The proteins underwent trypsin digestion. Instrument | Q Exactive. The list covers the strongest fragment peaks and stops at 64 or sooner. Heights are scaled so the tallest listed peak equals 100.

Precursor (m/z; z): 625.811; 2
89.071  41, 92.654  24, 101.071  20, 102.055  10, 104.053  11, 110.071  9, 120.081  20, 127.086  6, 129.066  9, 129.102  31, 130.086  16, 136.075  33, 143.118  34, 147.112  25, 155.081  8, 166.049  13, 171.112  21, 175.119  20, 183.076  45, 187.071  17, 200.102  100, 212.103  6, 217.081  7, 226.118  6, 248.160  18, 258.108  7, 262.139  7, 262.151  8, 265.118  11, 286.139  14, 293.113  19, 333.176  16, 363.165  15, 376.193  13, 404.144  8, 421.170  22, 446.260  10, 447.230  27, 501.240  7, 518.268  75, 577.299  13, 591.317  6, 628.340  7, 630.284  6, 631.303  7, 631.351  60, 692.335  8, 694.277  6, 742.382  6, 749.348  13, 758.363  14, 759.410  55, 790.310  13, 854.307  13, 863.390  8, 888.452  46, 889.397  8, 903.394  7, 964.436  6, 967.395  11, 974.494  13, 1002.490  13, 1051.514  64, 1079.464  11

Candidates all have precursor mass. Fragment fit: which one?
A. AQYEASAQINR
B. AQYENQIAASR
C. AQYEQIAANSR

Candidate C: AQYEQIAANSR. The number of matched b and y ions is 6 for A, 7 for B and 11 for C.

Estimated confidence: 0.99
Fragment matches: 175.119 y1 | 262.151 y2 | 376.193 y3 | 447.230 y4 | 518.268 y5 | 631.351 y6 | 759.410 y7 | 888.452 y8 | 1051.514 y9 | 200.102 b2 | 363.165 b3 | 501.240 y5-NH3 | 742.382 y7-NH3 | 183.076 b2-NH3 | 258.108 int EQ | 265.118 int YE-CO | 293.113 int YE | 421.170 int QYE | 101.071 immonium Q | 102.055 immonium E | 136.075 immonium Y